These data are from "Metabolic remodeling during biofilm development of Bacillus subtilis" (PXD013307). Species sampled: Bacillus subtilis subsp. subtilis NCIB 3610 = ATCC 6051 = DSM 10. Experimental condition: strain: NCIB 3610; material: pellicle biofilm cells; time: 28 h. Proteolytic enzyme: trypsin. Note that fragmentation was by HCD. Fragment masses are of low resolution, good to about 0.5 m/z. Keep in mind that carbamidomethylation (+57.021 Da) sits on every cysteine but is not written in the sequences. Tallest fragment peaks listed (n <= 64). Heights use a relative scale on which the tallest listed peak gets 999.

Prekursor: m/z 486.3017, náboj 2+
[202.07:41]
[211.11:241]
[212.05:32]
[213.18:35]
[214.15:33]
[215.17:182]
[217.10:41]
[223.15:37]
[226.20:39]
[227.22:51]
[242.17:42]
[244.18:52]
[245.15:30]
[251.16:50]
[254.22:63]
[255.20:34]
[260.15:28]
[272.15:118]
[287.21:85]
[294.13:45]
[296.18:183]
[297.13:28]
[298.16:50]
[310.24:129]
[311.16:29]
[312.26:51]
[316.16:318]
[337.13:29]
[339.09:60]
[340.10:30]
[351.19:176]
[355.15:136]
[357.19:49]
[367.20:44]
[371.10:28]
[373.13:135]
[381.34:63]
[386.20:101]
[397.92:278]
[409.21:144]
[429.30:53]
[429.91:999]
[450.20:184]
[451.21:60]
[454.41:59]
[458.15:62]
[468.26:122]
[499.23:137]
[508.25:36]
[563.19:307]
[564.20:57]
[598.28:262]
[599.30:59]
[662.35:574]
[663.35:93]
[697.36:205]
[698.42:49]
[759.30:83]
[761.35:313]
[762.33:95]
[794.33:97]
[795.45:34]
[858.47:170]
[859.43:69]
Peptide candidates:
  LPVVLVGM(ox)K (prob. 99%)
Modifications: oxidation on M8 | Calculated mass: 970.5885 Da | Mass error: +0.3 ppm | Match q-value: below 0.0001 | Observed mass: 970.589 Da
Peak labels: 211.11 b2, 294.13 y2, 310.24 b3, 351.19 y3, 409.21 b4, 429.91 y8++, 450.20 y4, 451.21 y4 M+1, 563.19 y5, 564.20 y5 M+1, 662.35 y6, 663.35 y6 M+1, 761.35 y7, 762.33 y7 M+1, 858.47 y8, 859.43 y8 M+1